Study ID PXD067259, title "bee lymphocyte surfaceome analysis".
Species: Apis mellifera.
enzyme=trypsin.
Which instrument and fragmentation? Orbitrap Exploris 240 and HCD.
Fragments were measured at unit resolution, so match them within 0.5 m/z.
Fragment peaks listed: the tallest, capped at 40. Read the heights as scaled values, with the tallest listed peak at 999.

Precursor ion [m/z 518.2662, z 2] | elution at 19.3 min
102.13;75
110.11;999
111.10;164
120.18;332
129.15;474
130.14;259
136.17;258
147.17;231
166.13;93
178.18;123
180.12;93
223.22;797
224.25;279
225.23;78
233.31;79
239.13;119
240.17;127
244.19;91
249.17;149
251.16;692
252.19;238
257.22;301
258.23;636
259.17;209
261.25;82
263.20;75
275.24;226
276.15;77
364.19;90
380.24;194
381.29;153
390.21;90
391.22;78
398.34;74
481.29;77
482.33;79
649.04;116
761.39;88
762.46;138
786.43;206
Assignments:
147.17,y1
275.24,y2
390.21,y3
251.16,b2
398.34,b3
761.39,b6
129.15,y1-H2O
257.22,y2-H2O
258.23,y2-NH3
233.31,b2-H2O
380.24,b3-H2O
481.29,b4-H2O
482.33,b4-NH3
223.22,a2
120.18,F immonium
Best hit: HLFTFDQK
Certainty: confident, 99%
Modifications: none | Molecular formula: C49H70N12O13 | Theoretical neutral mass: 1034.5185 Da | Bonds covered: 5 of 7 | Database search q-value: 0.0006 | Protein: Chitinase-like protein EN03 isoform X1 (LOC413324, A0A7M7IRR6) | Residues: 246-253 | Organism: Apis mellifera | Precursor neutral mass: 1034.518 Da | Termini: one end was not made by the enzyme